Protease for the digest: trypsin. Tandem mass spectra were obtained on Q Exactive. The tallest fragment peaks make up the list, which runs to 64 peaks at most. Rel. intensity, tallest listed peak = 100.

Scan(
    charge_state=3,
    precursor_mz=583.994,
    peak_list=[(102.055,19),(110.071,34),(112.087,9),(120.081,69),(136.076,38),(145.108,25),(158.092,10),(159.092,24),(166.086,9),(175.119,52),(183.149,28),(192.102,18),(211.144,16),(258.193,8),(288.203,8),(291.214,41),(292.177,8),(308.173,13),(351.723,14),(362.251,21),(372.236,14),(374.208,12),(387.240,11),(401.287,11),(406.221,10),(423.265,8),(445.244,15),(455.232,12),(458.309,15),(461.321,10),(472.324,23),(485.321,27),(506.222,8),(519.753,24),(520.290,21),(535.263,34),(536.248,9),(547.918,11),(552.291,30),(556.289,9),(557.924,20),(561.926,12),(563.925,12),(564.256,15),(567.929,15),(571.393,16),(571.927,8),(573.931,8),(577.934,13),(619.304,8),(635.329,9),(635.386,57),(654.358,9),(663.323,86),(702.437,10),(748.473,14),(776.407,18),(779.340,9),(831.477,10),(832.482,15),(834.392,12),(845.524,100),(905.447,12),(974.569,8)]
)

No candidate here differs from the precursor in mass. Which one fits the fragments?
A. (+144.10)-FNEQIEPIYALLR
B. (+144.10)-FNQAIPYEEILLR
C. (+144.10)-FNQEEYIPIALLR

Candidate A: (+144.10)-FNEQIEPIYALLR.

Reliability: 99%
What each peak is:
Imm-E: 102.055
Imm-R-17: 112.087
Imm-F: 120.081
Imm-Y: 136.076
intact tag: 145.108
y1-17: 158.092
y1: 175.119
internal PI-28: 183.149
internal PI: 211.144
y2: 288.203
b1: 292.177
internal PIY: 374.208
y3: 401.287
b2: 406.221
y7^2: 423.265
internal PIYA: 445.244
y4: 472.324
b3: 535.263
a4: 635.329
y5: 635.386
b4: 663.323
y6: 748.473
b5: 776.407
y7: 845.524
b6: 905.447
y8: 974.569